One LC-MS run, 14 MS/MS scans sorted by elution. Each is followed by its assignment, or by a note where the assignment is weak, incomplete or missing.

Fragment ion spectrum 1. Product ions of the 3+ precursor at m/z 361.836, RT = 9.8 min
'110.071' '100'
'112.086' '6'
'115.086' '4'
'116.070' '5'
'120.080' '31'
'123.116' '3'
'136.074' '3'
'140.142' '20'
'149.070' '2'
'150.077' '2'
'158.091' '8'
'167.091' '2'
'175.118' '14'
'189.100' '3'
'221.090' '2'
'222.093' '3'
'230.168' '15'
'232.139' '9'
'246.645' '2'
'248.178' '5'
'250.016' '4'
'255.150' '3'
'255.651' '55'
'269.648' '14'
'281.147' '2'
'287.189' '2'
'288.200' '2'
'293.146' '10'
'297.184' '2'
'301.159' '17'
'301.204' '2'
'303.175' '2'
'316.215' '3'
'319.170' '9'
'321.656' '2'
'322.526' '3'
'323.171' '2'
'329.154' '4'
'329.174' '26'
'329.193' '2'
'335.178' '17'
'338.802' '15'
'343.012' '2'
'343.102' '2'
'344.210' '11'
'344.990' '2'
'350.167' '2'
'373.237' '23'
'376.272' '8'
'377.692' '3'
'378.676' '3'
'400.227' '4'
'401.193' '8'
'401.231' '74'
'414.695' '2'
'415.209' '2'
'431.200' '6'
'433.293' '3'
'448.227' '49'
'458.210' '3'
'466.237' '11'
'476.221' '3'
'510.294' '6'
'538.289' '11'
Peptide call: [TMT6plex]-GGGHFS[Phospho]GR, probability 0.99
PTMs: a TMT 6/10/11-plex tag on the N-terminus and phosphorylation on S6
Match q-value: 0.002
Annotated peaks: 175.12 -> y1 +R; 232.14 -> y2 +G; 287.19 -> b1 +[TMT6plex]-G; 344.21 -> b2 +G; 401.23 -> b3 +G; 538.29 -> b4 +H; 269.65 -> b4^2; 158.09 -> y1-NH3; 301.16 -> y3-H3PO4; 448.23 -> y4-H3PO4; 293.15 -> y5-H3PO4^2; 321.66 -> y6-H3PO4^2; 350.17 -> y7-H3PO4^2; 377.69 -> b6-H3PO4^2; 316.22 -> a2; 373.24 -> a3; 510.29 -> a4; 329.17 -> prec-H3PO4^3; 110.07 -> imm. H; 112.09 -> imm. R-NH3; 120.08 -> imm. F; 230.17 -> whole tag

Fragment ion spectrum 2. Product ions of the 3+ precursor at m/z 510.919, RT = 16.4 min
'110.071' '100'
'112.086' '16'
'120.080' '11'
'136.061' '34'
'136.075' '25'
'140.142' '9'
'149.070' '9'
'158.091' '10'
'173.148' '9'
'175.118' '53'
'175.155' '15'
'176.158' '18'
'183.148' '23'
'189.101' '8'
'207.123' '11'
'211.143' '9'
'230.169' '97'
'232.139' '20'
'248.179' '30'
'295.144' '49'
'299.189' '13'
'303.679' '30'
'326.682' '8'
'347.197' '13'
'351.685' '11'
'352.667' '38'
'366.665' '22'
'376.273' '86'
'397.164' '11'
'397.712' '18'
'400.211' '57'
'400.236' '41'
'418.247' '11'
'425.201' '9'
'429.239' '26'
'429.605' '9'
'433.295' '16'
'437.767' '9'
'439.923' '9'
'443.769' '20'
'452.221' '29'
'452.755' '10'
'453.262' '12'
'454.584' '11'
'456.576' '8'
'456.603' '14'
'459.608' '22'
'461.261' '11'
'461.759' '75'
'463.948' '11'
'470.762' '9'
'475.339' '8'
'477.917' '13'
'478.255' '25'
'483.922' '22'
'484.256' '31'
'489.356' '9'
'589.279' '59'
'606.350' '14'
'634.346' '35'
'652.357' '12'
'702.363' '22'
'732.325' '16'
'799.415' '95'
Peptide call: [TMT6plex]-S[Phospho]TPHPLHYNR, probability 0.90 / [TMT6plex]-ST[Phospho]PHPLHYNR, probability 0.10
PTMs: a TMT 6/10/11-plex tag on the N-terminus and phosphorylation on S1
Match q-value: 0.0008
Annotated peaks for the leading candidate: 175.12 -> y1 +R; 452.22 -> y3 +YN; 589.28 -> y4 +H; 295.14 -> y4^2; 702.36 -> y5 +L; 351.69 -> y5^2; 799.42 -> y6 +P; 400.21 -> y6^2; 397.16 -> b1 +[TMT6plex]-S[Phospho]; 732.33 -> b4 +TPH; 366.67 -> b4^2; 158.09 -> y1-NH3; 400.24 -> b2-H3PO4; 634.35 -> b4-H3PO4; 478.26 -> prec-H3PO4^3; 183.15 -> int PL-CO; 211.14 -> int PL; 110.07 -> imm. H; 112.09 -> imm. R-NH3; 136.08 -> imm. Y; 230.17 -> whole tag

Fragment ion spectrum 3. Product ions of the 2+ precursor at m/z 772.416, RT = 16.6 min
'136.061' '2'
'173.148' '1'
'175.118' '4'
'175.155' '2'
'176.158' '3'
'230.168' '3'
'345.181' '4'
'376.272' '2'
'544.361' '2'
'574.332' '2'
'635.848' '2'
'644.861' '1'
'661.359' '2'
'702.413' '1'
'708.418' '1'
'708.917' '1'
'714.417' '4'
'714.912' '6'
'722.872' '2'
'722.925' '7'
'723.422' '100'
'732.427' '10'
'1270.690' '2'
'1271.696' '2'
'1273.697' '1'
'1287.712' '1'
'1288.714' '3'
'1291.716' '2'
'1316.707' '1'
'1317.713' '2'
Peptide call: [TMT6plex]-S[Phospho]K[TMT6plex]EASSLQR, probability 0.90
PTMs: a TMT 6/10/11-plex tag on the N-terminus, phosphorylation on S1 and a TMT 6/10/11-plex tag on K2
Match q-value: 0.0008
Annotated peaks: 175.12 -> y1 +R; 661.36 -> y6; 574.33 -> y8^2 +K[TMT6plex]E; 723.42 -> prec-H3PO4^2; 230.17 -> whole tag

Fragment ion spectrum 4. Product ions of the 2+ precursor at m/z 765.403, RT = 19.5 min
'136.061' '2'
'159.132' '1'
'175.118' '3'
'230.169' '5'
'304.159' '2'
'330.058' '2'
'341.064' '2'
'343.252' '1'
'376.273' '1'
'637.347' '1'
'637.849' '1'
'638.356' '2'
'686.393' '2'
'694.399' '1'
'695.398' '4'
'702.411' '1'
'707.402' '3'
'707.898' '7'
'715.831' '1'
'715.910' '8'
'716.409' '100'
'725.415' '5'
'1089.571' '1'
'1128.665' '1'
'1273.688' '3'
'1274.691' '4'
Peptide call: [TMT6plex]-LTEK[TMT6plex]ES[Phospho]ER, probability 0.55 / [TMT6plex]-LT[Phospho]EK[TMT6plex]ESER, probability 0.35
Annotated peaks for the leading candidate: 175.12 -> y1 +R; 304.16 -> y2 +E; 343.25 -> b1 +[TMT6plex]-L; 1089.57 -> y7-H3PO4; 1128.67 -> b6-H3PO4; 716.41 -> prec-H3PO4^2; 230.17 -> whole tag

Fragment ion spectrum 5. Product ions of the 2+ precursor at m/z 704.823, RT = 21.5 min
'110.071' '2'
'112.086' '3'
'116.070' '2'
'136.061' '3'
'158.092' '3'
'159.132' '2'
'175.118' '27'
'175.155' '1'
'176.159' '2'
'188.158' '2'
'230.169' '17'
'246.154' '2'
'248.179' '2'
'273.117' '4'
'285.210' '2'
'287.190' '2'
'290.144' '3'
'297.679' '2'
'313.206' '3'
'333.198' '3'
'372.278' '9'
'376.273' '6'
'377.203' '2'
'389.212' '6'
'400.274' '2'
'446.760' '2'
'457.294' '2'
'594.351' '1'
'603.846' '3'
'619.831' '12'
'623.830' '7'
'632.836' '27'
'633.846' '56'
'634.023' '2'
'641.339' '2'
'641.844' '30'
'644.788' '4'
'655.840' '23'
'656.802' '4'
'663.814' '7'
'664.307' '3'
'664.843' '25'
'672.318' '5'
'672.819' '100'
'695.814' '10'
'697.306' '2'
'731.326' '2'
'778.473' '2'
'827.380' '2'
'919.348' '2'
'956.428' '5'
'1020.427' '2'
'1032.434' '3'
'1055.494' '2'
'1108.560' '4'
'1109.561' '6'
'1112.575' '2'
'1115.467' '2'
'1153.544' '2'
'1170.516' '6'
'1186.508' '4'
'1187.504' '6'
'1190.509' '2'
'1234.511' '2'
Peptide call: [TMT6plex]-M[Oxidation]IY[Phospho]SAEVDR, probability 0.98
PTMs: a TMT 6/10/11-plex tag on the N-terminus, oxidation on M1 and phosphorylation on Y3
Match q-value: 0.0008
Annotated peaks: 175.12 -> y1 +R; 290.14 -> y2 +D; 389.21 -> y3 +V; 919.35 -> y7; 1032.43 -> y8 +I; 377.20 -> b1 +[TMT6plex]-M[Oxidation]; 1020.43 -> b6; 1234.51 -> b8 +VD; 158.09 -> y1-NH3; 273.12 -> y2-NH3; 827.38 -> b5-CH4SO; 956.43 -> b6-CH4SO; 1055.49 -> b7-CH4SO; 1170.52 -> b8-CH4SO; 672.82 -> prec-CH4SO^2; 695.81 -> prec-H2O^2; 112.09 -> imm. R-NH3; 230.17 -> whole tag

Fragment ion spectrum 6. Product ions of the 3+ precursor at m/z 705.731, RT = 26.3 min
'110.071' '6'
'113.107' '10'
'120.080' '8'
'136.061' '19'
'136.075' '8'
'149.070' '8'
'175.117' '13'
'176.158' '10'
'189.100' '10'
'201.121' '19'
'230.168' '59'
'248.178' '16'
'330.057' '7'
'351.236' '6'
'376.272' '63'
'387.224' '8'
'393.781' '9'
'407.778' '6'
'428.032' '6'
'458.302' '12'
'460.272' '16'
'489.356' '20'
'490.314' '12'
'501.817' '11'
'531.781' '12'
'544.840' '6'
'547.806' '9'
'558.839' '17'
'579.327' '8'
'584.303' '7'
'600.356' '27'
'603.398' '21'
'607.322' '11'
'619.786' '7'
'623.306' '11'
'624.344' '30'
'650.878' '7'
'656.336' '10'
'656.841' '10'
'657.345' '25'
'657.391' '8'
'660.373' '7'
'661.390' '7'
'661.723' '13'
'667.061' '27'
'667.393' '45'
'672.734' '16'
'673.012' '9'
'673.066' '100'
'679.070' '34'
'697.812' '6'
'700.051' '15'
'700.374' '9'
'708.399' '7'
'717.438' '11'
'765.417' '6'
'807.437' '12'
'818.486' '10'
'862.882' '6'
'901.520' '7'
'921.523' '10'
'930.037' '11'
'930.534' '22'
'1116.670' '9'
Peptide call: [TMT6plex]-K[TMT6plex]NITSNT[Phospho]TNNIK[TMT6plex], probability 0.99
PTMs: a TMT 6/10/11-plex tag on the N-terminus, a TMT 6/10/11-plex tag on K1, phosphorylation on T7 and a TMT 6/10/11-plex tag on K12
Annotated peaks: 376.27 -> y1 +K[TMT6plex]; 489.36 -> y2 +I; 603.40 -> y3 +N; 717.44 -> y4 +N; 818.49 -> y5 +T; 351.24 -> b2^2 +[TMT6plex]-K[TMT6plex]N; 407.78 -> b3^2 +I; 458.30 -> b4^2 +T; 501.82 -> b5^2 +S; 1116.67 -> b6 +N; 558.84 -> b6^2; 901.52 -> y6-H3PO4; 600.36 -> b7-H3PO4^2; 650.88 -> b8-H3PO4^2; 673.07 -> prec-H3PO4^3; 700.05 -> prec-NH3^3; 230.17 -> whole tag

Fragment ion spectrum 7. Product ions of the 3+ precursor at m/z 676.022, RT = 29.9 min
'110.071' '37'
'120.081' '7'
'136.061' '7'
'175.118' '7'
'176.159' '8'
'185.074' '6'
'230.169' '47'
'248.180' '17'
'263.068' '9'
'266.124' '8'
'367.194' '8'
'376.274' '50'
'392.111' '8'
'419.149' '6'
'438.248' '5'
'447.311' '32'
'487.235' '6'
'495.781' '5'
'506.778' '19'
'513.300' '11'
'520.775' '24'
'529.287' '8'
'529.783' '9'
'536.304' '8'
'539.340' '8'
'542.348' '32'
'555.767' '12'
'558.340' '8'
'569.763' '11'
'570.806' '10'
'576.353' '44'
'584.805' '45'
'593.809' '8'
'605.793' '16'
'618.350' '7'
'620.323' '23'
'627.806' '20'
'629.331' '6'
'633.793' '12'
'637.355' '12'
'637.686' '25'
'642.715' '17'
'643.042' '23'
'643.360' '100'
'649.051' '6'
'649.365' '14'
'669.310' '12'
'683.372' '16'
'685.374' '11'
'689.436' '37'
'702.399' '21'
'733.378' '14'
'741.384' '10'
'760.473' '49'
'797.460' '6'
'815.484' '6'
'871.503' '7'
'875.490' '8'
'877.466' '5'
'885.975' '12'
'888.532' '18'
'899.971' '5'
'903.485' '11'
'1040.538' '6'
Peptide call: [TMT6plex]-RYS[Phospho]DGLHQAIEAK[TMT6plex], probability 0.99
PTMs: a TMT 6/10/11-plex tag on the N-terminus, phosphorylation on S3 and a TMT 6/10/11-plex tag on K13
Annotated peaks: 376.27 -> y1 +K[TMT6plex]; 447.31 -> y2 +A; 576.35 -> y3 +E; 689.44 -> y4 +I; 760.47 -> y5 +A; 888.53 -> y6 +Q; 513.30 -> y7^2 +H; 569.76 -> b7^2; 633.79 -> b8^2 +Q; 669.31 -> b9^2 +A; 558.34 -> y3-H2O; 871.50 -> y6-NH3; 618.35 -> b3-H3PO4; 733.38 -> b4-H3PO4; 367.19 -> b4-H3PO4^2; 903.49 -> b6-H3PO4; 1040.54 -> b7-H3PO4; 520.78 -> b7-H3PO4^2; 584.81 -> b8-H3PO4^2; 620.32 -> b9-H3PO4^2; 741.38 -> b11-H3PO4^2; 643.36 -> prec-H3PO4^3; 266.12 -> int HQ; 110.07 -> imm. H; 230.17 -> whole tag

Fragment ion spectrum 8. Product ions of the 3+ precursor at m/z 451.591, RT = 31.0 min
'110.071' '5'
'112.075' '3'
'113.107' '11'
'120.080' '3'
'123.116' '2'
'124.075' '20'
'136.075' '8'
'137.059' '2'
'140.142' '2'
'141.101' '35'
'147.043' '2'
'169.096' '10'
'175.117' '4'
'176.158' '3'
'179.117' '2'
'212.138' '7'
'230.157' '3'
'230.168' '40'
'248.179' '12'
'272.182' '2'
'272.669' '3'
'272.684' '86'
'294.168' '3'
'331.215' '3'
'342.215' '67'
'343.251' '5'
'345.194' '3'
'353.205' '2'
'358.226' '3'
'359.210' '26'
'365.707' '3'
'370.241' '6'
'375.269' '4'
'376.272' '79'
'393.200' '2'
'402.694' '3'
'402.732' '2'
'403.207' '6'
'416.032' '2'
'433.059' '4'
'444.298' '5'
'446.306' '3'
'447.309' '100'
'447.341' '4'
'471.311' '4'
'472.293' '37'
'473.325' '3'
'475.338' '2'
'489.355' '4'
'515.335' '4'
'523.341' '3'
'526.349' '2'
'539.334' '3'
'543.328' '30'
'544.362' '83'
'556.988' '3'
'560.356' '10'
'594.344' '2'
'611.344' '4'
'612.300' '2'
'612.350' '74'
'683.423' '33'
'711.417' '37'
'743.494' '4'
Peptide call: [TMT6plex]-ELAS[Phospho]VPAK[TMT6plex], probability 0.99
PTMs: a TMT 6/10/11-plex tag on the N-terminus, phosphorylation on S4 and a TMT 6/10/11-plex tag on K8
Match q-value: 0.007
Annotated peaks: 376.27 -> y1 +K[TMT6plex]; 447.31 -> y2 +A; 544.36 -> y3 +P; 272.68 -> y3^2; 359.21 -> b1 +[TMT6plex]-E; 472.29 -> b2 +L; 543.33 -> b3 +A; 526.35 -> y3-H2O; 612.35 -> b4-H3PO4; 711.42 -> b5-H3PO4; 331.22 -> a1; 444.30 -> a2; 515.34 -> a3; 141.10 -> int PA-CO; 169.10 -> int PA; 230.17 -> whole tag

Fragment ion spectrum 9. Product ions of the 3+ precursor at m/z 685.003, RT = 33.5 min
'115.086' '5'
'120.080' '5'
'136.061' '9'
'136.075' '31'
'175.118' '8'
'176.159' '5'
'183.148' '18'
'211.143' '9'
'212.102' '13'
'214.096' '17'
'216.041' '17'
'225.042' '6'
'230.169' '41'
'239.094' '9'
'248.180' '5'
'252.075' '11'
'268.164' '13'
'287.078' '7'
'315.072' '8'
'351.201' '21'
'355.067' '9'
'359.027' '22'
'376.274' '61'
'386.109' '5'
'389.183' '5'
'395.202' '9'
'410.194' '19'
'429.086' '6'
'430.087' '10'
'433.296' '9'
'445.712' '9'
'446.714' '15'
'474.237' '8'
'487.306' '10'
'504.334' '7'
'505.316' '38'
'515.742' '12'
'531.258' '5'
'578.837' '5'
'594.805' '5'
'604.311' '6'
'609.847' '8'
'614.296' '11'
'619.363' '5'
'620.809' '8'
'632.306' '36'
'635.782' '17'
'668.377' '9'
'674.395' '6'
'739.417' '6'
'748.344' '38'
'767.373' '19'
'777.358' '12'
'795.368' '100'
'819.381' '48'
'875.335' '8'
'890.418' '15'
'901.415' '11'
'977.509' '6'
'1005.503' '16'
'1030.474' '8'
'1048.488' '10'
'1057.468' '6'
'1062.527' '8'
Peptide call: [TMT6plex]-EDGTYPLGTAAY[Phospho]EK[TMT6plex], probability 0.99
PTMs: a TMT 6/10/11-plex tag on the N-terminus, phosphorylation on Y12 and a TMT 6/10/11-plex tag on K14
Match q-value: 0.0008
Annotated peaks: 376.27 -> y1 +K[TMT6plex]; 505.32 -> y2 +E; 748.34 -> y3 +Y[Phospho]; 819.38 -> y4 +A; 410.19 -> y4^2; 890.42 -> y5 +A; 445.71 -> y5^2; 1048.49 -> y7 +GT; 474.24 -> b2 +[TMT6plex]-ED; 531.26 -> b3 +G; 632.31 -> b4 +T; 795.37 -> b5 +Y; 1005.50 -> b7 +PL; 1062.53 -> b8 +G; 487.31 -> y2-H2O; 1030.47 -> y7-H2O; 515.74 -> y7-H2O^2; 620.81 -> y9-H2O^2; 614.30 -> b4-H2O; 777.36 -> b5-H2O; 604.31 -> a4; 767.37 -> a5; 977.51 -> a7; 183.15 -> int PL-CO; 211.14 -> int PL; 268.16 -> int PLG; 287.08 -> int AY[Phospho]-CO; 315.07 -> int AY[Phospho]; 386.11 -> int AAY[Phospho]; 136.08 -> imm. Y; 216.04 -> imm. Y(ph); 230.17 -> whole tag

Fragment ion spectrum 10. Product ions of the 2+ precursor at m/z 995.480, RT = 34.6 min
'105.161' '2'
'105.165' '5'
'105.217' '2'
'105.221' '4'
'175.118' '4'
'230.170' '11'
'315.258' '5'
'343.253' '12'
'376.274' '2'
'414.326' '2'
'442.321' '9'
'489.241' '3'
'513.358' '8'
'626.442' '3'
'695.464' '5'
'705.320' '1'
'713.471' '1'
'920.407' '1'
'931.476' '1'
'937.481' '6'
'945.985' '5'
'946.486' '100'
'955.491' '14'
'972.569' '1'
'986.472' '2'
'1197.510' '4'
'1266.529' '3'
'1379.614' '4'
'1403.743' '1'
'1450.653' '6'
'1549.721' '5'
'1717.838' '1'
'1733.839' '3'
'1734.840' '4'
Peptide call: [TMT6plex]-IVALS[Phospho]GGYSQSEANER, probability 0.99
PTMs: a TMT 6/10/11-plex tag on the N-terminus and phosphorylation on S5
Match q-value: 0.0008
Annotated peaks: 175.12 -> y1 +R; 489.24 -> y4 +ANE; 705.32 -> y6 +SE; 920.41 -> y8 +SQ; 1197.51 -> y11 +GGY; 343.25 -> b1 +[TMT6plex]-I; 442.32 -> b2 +V; 513.36 -> b3 +A; 626.44 -> b4 +L; 1266.53 -> y12-H3PO4; 1379.61 -> y13-H3PO4; 1450.65 -> y14-H3PO4; 1549.72 -> y15-H3PO4; 695.46 -> b5-H3PO4; 972.57 -> b8-H3PO4; 1403.74 -> b12-H3PO4; 315.26 -> a1; 414.33 -> a2; 946.49 -> prec-H3PO4^2; 986.47 -> prec-H2O^2; 230.17 -> whole tag

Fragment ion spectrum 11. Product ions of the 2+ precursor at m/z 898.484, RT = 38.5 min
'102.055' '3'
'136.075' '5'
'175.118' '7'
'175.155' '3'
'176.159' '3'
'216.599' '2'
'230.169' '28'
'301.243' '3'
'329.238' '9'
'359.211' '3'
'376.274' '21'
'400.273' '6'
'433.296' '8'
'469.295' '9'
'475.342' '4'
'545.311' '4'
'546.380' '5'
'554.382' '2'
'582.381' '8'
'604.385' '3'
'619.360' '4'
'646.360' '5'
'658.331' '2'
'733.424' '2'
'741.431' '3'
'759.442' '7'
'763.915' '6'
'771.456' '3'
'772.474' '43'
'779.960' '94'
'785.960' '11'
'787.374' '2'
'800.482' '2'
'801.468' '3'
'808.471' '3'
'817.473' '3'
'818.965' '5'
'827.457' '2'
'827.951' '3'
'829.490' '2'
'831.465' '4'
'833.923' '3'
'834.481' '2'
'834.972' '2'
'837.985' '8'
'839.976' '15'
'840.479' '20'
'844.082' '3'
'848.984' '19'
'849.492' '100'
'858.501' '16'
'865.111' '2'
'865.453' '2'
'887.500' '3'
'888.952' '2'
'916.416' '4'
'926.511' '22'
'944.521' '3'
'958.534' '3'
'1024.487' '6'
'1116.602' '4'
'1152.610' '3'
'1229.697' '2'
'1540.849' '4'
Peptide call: [TMT6plex]-VAS[Phospho]ISAADPEIGK[TMT6plex], probability 0.99
PTMs: a TMT 6/10/11-plex tag on the N-terminus, phosphorylation on S3 and a TMT 6/10/11-plex tag on K13
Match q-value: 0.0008
Annotated peaks: 376.27 -> y1 +K[TMT6plex]; 433.30 -> y2 +G; 546.38 -> y3 +I; 772.47 -> y5 +PE; 887.50 -> y6 +D; 958.53 -> y7 +A; 1116.60 -> y9 +SA; 1229.70 -> y10 +I; 329.24 -> b1 +[TMT6plex]-V; 400.27 -> b2 +A; 1024.49 -> b8; 469.30 -> b3-H3PO4; 582.38 -> b4-H3PO4; 926.51 -> b8-H3PO4; 1152.61 -> b10-H3PO4; 301.24 -> a1; 849.49 -> prec-H3PO4^2; 102.06 -> imm. E; 230.17 -> whole tag

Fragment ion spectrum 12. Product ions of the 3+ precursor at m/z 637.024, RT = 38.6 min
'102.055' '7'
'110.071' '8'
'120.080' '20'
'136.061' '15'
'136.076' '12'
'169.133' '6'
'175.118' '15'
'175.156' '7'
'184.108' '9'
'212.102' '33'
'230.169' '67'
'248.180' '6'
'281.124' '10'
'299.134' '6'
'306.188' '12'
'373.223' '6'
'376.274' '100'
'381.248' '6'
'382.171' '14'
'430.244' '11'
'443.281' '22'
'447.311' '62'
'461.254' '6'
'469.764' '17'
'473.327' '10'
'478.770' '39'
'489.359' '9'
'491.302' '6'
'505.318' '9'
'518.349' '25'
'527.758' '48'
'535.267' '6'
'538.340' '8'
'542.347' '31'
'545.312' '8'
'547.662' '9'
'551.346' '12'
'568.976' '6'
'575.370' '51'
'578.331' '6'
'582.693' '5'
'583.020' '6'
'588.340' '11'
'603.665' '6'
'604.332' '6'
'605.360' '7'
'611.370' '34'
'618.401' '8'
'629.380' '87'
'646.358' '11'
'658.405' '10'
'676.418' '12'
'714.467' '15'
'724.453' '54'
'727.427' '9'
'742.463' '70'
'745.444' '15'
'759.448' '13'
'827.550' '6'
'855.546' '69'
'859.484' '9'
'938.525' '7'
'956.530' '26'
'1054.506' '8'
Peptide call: [TMT6plex]-AAAVSIIPNS[Phospho]TGAAK[TMT6plex], probability 0.90 / [TMT6plex]-AAAVSIIPNST[Phospho]GAAK[TMT6plex], probability 0.10
PTMs: a TMT 6/10/11-plex tag on the N-terminus, phosphorylation on S10 and a TMT 6/10/11-plex tag on K15
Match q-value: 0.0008
Annotated peaks for the leading candidate: 376.27 -> y1 +K[TMT6plex]; 447.31 -> y2 +A; 518.35 -> y3 +A; 575.37 -> y4 +G; 676.42 -> y5 +T; 1054.51 -> y8 +PNS[Phospho]; 527.76 -> y8^2; 443.28 -> b3 +[TMT6plex]-AAA; 542.35 -> b4 +V; 629.38 -> b5 +S; 742.46 -> b6 +I; 855.55 -> b7 +I; 658.41 -> y5-H2O; 745.44 -> y6-H3PO4; 373.22 -> y6-H3PO4^2; 859.48 -> y7-H3PO4; 430.24 -> y7-H3PO4^2; 956.53 -> y8-H3PO4; 478.77 -> y8-H3PO4^2; 611.37 -> b5-H2O; 724.45 -> b6-H2O; 714.47 -> a6; 827.55 -> a7; 184.11 -> int PN-CO; 212.10 -> int PN; 230.17 -> whole tag

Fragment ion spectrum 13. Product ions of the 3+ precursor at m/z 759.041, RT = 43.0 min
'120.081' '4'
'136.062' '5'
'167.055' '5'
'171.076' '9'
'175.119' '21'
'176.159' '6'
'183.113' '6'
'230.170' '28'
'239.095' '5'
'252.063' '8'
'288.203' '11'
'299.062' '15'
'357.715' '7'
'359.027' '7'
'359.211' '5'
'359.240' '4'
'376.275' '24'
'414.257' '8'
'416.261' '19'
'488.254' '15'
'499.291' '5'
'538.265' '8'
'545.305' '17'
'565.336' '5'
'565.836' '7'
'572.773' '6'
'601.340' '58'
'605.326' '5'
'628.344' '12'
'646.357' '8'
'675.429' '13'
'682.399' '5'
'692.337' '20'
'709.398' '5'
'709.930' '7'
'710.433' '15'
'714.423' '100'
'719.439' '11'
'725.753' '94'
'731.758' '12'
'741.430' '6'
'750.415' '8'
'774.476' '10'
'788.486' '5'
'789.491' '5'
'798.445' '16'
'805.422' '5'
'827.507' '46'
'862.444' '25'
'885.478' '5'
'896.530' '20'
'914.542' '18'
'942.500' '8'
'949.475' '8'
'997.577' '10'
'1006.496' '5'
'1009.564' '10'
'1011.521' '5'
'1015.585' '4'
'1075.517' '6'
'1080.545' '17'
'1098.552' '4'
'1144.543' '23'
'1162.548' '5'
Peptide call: [TMT6plex]-EEILLSTSS[Phospho]GSGLM[Oxidation]EGAIR, probability 0.85 / [TMT6plex]-EEILLSTS[Phospho]SGSGLM[Oxidation]EGAIR, probability 0.10
PTMs: a TMT 6/10/11-plex tag on the N-terminus, phosphorylation on S9 and oxidation on M14
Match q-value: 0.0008
Annotated peaks for the leading candidate: 175.12 -> y1 +R; 288.20 -> y2 +I; 359.24 -> y3 +A; 416.26 -> y4 +G; 545.31 -> y5 +E; 692.34 -> y6 +M[Oxidation]; 805.42 -> y7 +L; 862.44 -> y8 +G; 949.48 -> y9 +S; 1006.50 -> y10 +G; 359.21 -> b1 +[TMT6plex]-E; 488.25 -> b2 +E; 601.34 -> b3 +I; 714.42 -> b4 +L; 827.51 -> b5 +L; 914.54 -> b6 +S; 1015.59 -> b7 +T; 628.34 -> y6-CH4SO; 741.43 -> y7-CH4SO; 798.45 -> y8-CH4SO; 885.48 -> y9-CH4SO; 942.50 -> y10-CH4SO; 1075.52 -> y11-H3PO4; 538.27 -> y11-H3PO4^2; 1162.55 -> y12-H3PO4; 896.53 -> b6-H2O; 997.58 -> b7-H2O; 230.17 -> whole tag

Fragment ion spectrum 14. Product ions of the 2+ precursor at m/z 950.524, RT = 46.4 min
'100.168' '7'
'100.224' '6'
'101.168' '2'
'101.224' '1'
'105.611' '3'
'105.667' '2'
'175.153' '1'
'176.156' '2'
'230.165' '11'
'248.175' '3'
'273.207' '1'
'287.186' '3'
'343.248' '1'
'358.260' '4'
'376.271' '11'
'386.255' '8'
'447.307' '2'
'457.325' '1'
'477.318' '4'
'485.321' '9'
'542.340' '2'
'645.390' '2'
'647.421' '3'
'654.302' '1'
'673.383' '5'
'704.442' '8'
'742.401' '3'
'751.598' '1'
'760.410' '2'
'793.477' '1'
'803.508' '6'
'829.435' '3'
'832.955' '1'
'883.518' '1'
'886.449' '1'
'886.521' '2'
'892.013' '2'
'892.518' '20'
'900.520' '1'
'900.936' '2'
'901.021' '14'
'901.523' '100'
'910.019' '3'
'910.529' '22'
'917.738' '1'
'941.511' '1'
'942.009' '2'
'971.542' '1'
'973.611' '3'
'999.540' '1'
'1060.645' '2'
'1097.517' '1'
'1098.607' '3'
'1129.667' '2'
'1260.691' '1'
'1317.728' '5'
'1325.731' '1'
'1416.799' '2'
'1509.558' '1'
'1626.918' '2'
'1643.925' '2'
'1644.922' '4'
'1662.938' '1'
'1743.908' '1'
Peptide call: [TMT6plex]-GVVGMS[Phospho]SGIVGGITK[TMT6plex], probability 0.55 / [TMT6plex]-GVVGMSS[Phospho]GIVGGITK[TMT6plex], probability 0.45
Annotated peaks for the leading candidate: 376.27 -> y1 +K[TMT6plex]; 477.32 -> y2 +T; 647.42 -> y4 +GI; 704.44 -> y5 +G; 803.51 -> y6 +V; 973.61 -> y8 +GI; 1060.65 -> y9 +S; 287.19 -> b1 +[TMT6plex]-G; 386.26 -> b2 +V; 485.32 -> b3 +V; 542.34 -> b4 +G; 673.38 -> b5 +M; 1097.52 -> b9; 1129.67 -> y10-H3PO4; 1317.73 -> y12-H3PO4; 1416.80 -> y13-H3PO4; 742.40 -> b6-H3PO4; 829.44 -> b7-H3PO4; 886.45 -> b8-H3PO4; 999.54 -> b9-H3PO4; 1098.61 -> b10-H3PO4; 1325.73 -> b13-H3PO4; 358.26 -> a2; 457.33 -> a3; 645.39 -> a5; 901.52 -> prec-H3PO4^2; 941.51 -> prec-H2O^2; 230.17 -> whole tag; 942.01 -> prec-H2O^2 iso1

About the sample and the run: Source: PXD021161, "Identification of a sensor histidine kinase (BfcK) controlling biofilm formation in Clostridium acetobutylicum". Source species: Clostridium acetobutylicum. Sample details: medium: P2 fermentation medium. Digested with trypsin. Acquisition: HCD on Q Exactive.